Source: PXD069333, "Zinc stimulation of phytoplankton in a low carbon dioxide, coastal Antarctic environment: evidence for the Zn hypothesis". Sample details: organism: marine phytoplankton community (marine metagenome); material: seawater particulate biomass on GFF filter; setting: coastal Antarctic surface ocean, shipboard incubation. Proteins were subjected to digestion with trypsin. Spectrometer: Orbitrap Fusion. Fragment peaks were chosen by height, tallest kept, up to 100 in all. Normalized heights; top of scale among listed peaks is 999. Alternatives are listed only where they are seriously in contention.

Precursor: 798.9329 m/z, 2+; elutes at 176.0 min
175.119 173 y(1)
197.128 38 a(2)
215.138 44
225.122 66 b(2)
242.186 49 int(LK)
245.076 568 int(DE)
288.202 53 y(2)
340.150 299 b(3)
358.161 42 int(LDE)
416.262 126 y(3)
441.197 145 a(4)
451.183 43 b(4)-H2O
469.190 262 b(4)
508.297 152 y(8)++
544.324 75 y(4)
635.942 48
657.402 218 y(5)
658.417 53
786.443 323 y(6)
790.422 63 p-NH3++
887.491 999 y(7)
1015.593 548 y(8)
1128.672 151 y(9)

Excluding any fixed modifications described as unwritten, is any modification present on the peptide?
Yes. Reportable: cyclisation to pyroglutamate on the N-terminus.

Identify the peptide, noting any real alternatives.
(pyro)-QLDELKTELQQLR [99%]